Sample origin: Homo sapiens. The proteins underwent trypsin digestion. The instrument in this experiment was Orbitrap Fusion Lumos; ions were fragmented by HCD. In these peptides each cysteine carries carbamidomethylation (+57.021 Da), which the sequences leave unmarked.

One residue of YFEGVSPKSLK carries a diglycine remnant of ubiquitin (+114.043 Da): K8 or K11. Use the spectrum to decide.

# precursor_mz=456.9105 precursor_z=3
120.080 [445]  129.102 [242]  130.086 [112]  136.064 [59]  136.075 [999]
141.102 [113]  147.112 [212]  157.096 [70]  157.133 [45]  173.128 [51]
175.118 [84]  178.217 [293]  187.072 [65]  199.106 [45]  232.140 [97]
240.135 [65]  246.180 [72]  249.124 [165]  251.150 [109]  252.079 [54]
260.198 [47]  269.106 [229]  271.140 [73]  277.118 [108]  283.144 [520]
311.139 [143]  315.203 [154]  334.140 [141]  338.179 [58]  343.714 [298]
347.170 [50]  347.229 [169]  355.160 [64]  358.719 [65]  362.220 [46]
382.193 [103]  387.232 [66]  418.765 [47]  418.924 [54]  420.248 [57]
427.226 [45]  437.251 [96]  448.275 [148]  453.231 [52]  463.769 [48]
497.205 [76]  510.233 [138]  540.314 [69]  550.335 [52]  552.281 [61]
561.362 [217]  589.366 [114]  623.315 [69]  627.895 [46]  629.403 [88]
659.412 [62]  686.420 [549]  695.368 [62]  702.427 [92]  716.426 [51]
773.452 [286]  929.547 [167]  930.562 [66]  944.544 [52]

Agreement with y1+ at 147.112, y2+ at 260.198 and y3+ at 347.229 is found for K8 but not for K11. So it is K8: YFEGVSPK(gg)SLK.

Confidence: 0.99
Annotated peaks: immonium Y = 136.075, y5+ = 686.420, a2+ = 283.144, immonium F = 120.080, y5++ = 343.714, y6+ = 773.452, y1-H2O+ = 129.102, y1+ = 147.112, y3+ = 347.229, y8+ = 929.547, int FE-CO = 249.124, b2+ = 311.139, int FEG = 334.140, y4+ = 589.366, y1-NH3+ = 130.086, int FE = 277.118, b4+ = 497.205, int GV = 157.096, int PK(gg)SL = 540.314, y6++ = 387.232, int EG = 187.072, y2+ = 260.198